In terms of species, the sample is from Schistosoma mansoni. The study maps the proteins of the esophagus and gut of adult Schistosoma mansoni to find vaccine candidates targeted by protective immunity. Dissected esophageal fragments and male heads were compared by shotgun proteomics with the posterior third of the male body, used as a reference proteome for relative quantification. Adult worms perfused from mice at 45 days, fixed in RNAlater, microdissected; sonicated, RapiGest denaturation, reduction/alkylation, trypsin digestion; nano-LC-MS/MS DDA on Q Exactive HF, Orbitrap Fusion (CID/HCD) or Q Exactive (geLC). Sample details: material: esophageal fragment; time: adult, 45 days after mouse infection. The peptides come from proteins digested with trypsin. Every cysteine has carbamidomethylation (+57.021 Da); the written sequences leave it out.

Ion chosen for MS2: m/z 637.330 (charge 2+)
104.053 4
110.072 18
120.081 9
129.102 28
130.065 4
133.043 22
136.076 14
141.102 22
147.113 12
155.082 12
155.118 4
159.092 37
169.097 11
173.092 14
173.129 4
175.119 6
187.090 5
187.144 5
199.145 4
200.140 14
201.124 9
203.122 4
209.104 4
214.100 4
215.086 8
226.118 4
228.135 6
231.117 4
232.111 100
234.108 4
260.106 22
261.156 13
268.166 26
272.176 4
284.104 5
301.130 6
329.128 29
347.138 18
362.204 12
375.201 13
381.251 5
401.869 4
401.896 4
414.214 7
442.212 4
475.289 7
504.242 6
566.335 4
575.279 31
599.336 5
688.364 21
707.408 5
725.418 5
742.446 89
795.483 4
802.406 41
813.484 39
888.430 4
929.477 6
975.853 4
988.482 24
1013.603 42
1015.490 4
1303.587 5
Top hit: ATLWNIAENNK
Est. probability: 99%
PTMs: none; Elemental formula: C56H88N16O18; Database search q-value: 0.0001; Neutral mass: 1272.645 Da; Order not fixed by the main ion series: A1-T2
Fragment annotation: 802.406 y7, 159.092 immonium W, 575.279 y5, 129.102 y1-H2O, 268.166 b3-H2O, 988.482 y8, 688.364 y6, 173.092 b2, 375.201 y3, 261.156 y2, 155.082 b2-H2O, 147.113 y1, 414.214 int LWN, 504.242 y4